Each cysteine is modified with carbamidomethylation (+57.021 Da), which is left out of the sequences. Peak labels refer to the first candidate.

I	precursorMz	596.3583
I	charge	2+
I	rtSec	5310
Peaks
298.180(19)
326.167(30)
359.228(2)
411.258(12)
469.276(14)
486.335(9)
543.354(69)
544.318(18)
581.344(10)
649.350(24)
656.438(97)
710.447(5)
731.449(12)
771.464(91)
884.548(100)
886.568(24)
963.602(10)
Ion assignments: 486.335 is y4, 543.354 is y5 +G, 656.438 is y6 +L, 771.464 is y7 +D, 884.548 is y8 +L, 649.350 is b6, 326.167 is PLD internal
Shortlist:
* [Gln->pyro-Glu]-QVPLDLGLVVR - firm, 99%
Elemental formula: C55H94N14O15
Precursor error: -0.2 ppm
Intensity explained: 77%
Bonds covered: 5 of 10
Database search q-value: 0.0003
Protein: Chromosome partition protein MukF (mukF, Q8XDG2)
Position in protein: 373-383
Organism: Escherichia coli
Residues the ladder does not order: Q1-P3, L8-R11

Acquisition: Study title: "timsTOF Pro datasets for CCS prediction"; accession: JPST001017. Taxon: Escherichia coli. Conditions of this sample: run type: fraction series; extract: tryptic digest, SCX StageTip fractionation; fraction: SCX fraction 1. The protease used was trypsin. Instrument of acquisition: timsTOF Pro.